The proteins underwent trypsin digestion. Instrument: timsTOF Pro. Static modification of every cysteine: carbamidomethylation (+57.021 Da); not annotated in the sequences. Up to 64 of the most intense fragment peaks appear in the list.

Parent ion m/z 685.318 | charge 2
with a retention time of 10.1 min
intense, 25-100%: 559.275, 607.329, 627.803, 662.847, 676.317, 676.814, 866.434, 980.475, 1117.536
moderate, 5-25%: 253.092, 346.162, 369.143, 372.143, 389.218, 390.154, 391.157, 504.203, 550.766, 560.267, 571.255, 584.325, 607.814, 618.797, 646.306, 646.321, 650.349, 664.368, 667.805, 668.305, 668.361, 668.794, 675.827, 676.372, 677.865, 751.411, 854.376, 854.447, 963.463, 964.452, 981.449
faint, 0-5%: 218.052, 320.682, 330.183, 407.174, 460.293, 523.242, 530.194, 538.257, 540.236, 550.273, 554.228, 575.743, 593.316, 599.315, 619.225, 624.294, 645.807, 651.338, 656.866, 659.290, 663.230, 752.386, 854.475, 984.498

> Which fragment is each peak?
m/z 460.293: y4+
m/z 751.411: y6+ +YQ
m/z 866.434: y7+ +D
m/z 980.475: y8+ +N
m/z 1117.536: y9+ +H
m/z 559.275: y9++
m/z 627.803: y10++ +H
m/z 253.092: b2+ +DH
m/z 390.154: b3+ +H
m/z 504.203: b4+ +N
m/z 619.225: b5+ +D
m/z 330.183: y3-NH3+
m/z 963.463: y8-NH3+
m/z 550.273: y9-H2O++
m/z 550.766: y9-NH3++
m/z 618.797: y10-H2O++
m/z 372.143: b3-H2O+
m/z 554.228: b9-NH3++
m/z 676.317: prec-H2O++
m/z 676.814: prec-NH3++

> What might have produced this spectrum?
DHHNDYQLTAR (near certain)

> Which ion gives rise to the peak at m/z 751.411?
The signal at m/z 751.411 corresponds to y6+, namely the last 6 residues (YQLTAR), charge 1+.

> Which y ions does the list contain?
y4, y6, y7, y8, y9 and y10.